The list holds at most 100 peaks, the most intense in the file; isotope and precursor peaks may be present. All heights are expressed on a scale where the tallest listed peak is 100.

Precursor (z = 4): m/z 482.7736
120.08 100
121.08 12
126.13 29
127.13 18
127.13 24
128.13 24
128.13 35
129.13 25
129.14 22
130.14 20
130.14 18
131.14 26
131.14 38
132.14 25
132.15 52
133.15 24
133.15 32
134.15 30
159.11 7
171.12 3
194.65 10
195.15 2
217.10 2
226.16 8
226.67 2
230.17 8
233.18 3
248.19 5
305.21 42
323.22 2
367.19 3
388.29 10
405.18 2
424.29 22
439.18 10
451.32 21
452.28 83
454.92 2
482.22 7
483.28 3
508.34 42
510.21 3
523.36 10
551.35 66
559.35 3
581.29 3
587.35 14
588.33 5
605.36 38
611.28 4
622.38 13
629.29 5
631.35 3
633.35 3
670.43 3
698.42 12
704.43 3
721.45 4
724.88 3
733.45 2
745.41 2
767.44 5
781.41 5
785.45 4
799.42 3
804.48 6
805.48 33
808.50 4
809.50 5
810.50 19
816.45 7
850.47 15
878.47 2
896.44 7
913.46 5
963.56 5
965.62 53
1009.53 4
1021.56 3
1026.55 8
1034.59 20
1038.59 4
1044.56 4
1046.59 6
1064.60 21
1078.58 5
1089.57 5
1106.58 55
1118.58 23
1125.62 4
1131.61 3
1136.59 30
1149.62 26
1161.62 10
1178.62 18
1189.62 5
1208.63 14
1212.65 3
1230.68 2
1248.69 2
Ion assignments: 120.08 is immonium F, 121.08 is immonium F isotope, 126.13 is reporter, 127.13 is reporter, 127.13 is reporter, 128.13 is reporter, 128.13 is reporter, 129.13 is reporter, 129.14 is reporter, 130.14 is reporter, 130.14 is reporter, 131.14 is reporter, 131.14 is reporter, 132.14 is reporter, 132.15 is reporter, 133.15 is reporter, 133.15 is reporter, 134.15 is reporter, 226.16 is y1++, 226.67 is y1++ isotope, 305.21 is intact tag, 424.29 is a1, 439.18 is int(SVLD(+23.96)), 451.32 is y1, 452.28 is b1, 508.34 is y2, 523.36 is a2, 551.35 is b2, 605.36 is y3-NH3, 622.38 is y3, 670.43 is a3, 698.42 is b3, 704.43 is y4-NH3, 721.45 is y4, 767.44 is b4-H2O, 785.45 is b4, 913.46 is y6-H2O, 1026.55 is y7-H2O, 1044.56 is y7, 1118.58 is b7-H2O, 1125.62 is y8-H2O, 1136.59 is b7, 1189.62 is b8-H2O, 1212.65 is y9-H2O
Sequences that fit: {"(+304.21)-FVFSVLDAVNGK(+304.21) and an aluminium ion in place of three protons (+23.958 Da), position not fixed by the fragments": "90%"}
Observed mass: 1927.065 Da

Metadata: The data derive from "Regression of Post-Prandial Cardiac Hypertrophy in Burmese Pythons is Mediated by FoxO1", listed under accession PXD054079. Sample species: Python bivittatus. Experimental condition: material: heart ventricle tissue; mixed: pooled feeding timepoints (TMT multiplex). The enzyme used for digestion was trypsin. Mass spectrometer used: Q Exactive HF-X. Multiply charged fragments may be listed at their singly charged m/z, since the data were charge-deconvoluted.